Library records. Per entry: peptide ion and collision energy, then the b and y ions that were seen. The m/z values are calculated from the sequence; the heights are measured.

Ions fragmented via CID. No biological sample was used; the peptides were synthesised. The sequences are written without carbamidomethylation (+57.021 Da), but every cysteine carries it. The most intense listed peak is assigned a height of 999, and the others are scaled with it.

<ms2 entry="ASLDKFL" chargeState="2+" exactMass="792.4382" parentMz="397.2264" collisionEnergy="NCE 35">
<peak_mz>132.102 159.076 272.160 279.170 318.192 331.679 361.708 387.187 407.265 515.282 522.292 635.376 662.351 722.408</peak_mz>
<h>100 312 25 37 187 175 112 150 50 62 400 999 312 75</h>
<label>"y1" "b2" "b3" "y2" "y5^2+" "b6^2+" "y6^2+" "b4" "y3" "b5" "y4" "y5" "b6" "y6"</label>
</ms2>

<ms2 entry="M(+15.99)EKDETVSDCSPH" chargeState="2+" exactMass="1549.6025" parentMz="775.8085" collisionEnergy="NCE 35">
<peak_mz>253.130 277.085 340.162 351.629 401.163 405.180 425.187 468.703 500.192 520.207 526.216 573.722 615.219 637.770 649.250 698.274 702.251 750.297 801.320 849.366 902.367 936.398 1031.410 1051.425 1146.437 1211.455 1274.532 1298.488 1395.540</peak_mz>
<h>240 40 60 10 20 50 20 20 450 160 20 70 200 340 180 40 999 170 310 310 310 80 280 420 410 70 90 220 60</h>
<label>"y2" "b2" "y3" "y6^2+" "y7^2+" "b3" "b7^2+" "b8^2+" "y4" "b4" "b9^2+" "y10^2+" "y5" "y11^2+" "b5" "b12^2+" "y6" "b6" "y7" "b7" "y8" "b8" "y9" "b9" "y10" "b10" "y11" "b11" "b12"</label>
</ms2>

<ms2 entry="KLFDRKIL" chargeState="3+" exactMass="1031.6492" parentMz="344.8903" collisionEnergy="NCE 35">
<peak_mz>265.195 396.242 451.285 452.784 504.282</peak_mz>
<h>666 250 583 999 83</h>
<label>"y4^2+" "y6^2+" "b7^2+" "y7^2+" "b4"</label>
</ms2>